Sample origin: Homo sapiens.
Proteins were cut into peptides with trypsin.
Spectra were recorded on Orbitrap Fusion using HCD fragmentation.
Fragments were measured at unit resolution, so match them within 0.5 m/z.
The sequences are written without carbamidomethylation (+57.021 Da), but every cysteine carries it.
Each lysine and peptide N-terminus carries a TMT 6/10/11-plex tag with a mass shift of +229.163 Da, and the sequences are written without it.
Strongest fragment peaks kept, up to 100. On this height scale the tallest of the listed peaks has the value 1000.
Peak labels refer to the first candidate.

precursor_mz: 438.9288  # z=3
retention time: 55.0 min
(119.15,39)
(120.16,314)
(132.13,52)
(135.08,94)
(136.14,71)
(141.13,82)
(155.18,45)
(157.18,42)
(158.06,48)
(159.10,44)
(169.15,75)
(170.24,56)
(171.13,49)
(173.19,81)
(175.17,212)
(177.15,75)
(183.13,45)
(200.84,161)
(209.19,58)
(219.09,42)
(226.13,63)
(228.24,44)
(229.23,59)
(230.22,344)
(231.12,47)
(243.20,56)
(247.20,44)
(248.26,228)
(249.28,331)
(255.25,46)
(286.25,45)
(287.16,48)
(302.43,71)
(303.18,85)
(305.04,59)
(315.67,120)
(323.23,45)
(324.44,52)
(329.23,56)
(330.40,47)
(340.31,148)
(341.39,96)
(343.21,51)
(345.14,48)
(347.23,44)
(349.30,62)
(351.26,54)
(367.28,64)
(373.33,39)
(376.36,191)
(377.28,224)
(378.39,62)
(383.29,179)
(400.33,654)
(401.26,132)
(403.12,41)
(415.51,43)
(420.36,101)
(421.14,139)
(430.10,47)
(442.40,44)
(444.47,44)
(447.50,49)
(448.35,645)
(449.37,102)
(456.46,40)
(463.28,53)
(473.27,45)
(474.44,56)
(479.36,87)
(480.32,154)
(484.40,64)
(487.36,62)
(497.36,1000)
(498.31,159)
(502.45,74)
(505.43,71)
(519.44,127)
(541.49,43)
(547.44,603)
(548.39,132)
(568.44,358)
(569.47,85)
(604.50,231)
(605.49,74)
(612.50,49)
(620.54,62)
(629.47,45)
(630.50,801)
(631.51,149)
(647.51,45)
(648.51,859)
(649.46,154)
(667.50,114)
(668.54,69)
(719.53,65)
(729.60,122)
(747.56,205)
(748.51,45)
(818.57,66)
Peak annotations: 175.17 -> y1 +R, 303.18 -> y3 +GA, 400.33 -> y4 +P, 200.84 -> y4²⁺, 497.36 -> y5 +P, 249.28 -> y5²⁺, 568.44 -> y6 +A, 667.50 -> y7 +V, 377.28 -> b1 +F, 448.35 -> b2 +A, 547.44 -> b3 +V, 648.51 -> b4 +T, 747.56 -> b5 +V, 818.57 -> b6 +A, 228.24 -> y2-H2O, 383.29 -> y4-NH3, 480.32 -> y5-NH3, 630.50 -> b4-H2O, 349.30 -> a1, 420.36 -> a2, 519.44 -> a3, 120.16 -> imm F, 378.39 -> b1 13C, 401.26 -> y4 13C, 449.37 -> b2 13C, 498.31 -> y5 13C, 548.39 -> b3 13C, 569.47 -> y6 13C, 631.51 -> b4-H2O 13C, 649.46 -> b4 13C, 748.51 -> b5 13C
Best hit: FAVTVAPPGAR, secure
PTMs: only the fixed ones | Elemental formula: C58[13C]4H100N15[15N]O15 | Theoretical neutral mass: 1313.7659 Da | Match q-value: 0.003 | Protein match: Heterogeneous nuclear ribonucleoprotein U (HNRNPU, Q00839) | Residues: 194-204 | Species: Homo sapiens | Neutral mass: 1313.765 Da | Specificity: one end was not made by the enzyme | Order taken from the database: G9-A10